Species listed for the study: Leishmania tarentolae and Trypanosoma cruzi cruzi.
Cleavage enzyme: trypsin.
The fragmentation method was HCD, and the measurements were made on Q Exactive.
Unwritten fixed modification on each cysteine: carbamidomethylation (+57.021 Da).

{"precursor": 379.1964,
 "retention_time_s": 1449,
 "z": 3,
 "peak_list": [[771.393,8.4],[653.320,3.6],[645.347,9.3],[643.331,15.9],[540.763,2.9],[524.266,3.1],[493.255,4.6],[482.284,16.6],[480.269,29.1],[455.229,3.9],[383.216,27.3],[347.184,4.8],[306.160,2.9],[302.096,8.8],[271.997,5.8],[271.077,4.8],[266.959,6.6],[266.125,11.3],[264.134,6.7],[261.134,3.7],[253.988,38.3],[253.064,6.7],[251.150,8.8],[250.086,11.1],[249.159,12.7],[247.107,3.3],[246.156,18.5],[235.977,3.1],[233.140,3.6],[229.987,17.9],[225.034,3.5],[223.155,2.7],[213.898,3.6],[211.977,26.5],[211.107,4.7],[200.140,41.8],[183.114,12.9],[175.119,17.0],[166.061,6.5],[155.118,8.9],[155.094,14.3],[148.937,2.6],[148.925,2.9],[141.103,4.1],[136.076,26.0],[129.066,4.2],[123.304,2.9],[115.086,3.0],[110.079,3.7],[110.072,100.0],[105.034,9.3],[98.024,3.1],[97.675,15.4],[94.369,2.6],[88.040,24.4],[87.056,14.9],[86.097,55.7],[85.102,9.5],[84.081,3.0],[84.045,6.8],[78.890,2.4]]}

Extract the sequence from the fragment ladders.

Given a precursor m/z of 379.1964 and a charge of 3+, the neutral mass equals 1134.567 Da.

y series, reading in from the C-terminus, initial value water plus a proton (19.018):
y1 175.119: +156.101 = R
y2 246.156: +71.037 = A
y3 383.216: +137.060 = H
y4 480.269: +97.053 = P
y5 643.331: +163.062 = Y
y6 771.393: +128.062 = Q
Interval from the last y ion to the full peptide (MH+): 364.18 = a stretch of undetermined residues

Reading, N- to C-terminus: [364.18 Da]QYPHAR (unresolved stretches are given as masses).

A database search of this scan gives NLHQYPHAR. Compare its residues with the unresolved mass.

NLH accounts for the 364.18 gap (calc. 364.186).
The peptide's calculated mass is 1134.568 Da.

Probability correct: 99%
Peak annotations:
* 84.045 = immonium Q-NH3
* 86.097 = immonium L/I
* 87.056 = a1+
* 110.072 = immonium H
* 136.076 = immonium Y
* 175.119 = y1+
* 200.140 = a2+
* 211.107 = b2-NH3+
* 223.155 = LH-CO internal
* 246.156 = y2+
* 251.150 = LH internal
* 266.125 = HQ internal
* 347.184 = b3-H2O+
* 383.216 = y3+
* 480.269 = y4+
* 493.255 = b4+
* 643.331 = y5+
* 771.393 = y6+